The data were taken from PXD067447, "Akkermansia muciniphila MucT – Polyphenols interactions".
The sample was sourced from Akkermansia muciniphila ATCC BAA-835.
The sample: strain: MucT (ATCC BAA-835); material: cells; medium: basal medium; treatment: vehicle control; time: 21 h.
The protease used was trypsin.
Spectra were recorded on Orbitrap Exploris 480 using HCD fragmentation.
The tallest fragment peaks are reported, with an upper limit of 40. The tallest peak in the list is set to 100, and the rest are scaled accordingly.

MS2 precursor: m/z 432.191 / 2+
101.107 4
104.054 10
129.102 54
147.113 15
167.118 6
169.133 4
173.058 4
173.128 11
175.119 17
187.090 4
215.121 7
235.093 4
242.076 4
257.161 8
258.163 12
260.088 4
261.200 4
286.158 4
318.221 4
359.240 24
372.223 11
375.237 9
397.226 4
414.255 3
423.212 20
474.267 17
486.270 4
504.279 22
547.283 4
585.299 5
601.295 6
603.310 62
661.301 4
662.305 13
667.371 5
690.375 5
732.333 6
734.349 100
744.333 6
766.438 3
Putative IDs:
1. MMNDPAGK, probability 0.90
Modified residues: none
Formula: C34H58N10O12S2
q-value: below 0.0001
Protein: L-glutamate gamma-semialdehyde dehydrogenase (Amuc_2066, B2UPA5)
Assignments: y1 at 147.113; y4 at 372.223; y6 at 601.295; y7 at 732.333; y1-H2O at 129.102; y3-H2O at 257.161; a2 at 235.093; imm(K) at 101.107; imm(M) at 104.054
Probable co-eluting peptide: KMEDAIR, 2+, precursor 431.73. Ions: y1 at 175.119; y3 at 359.240; y4 at 474.267; y5 at 603.310; y6 at 734.349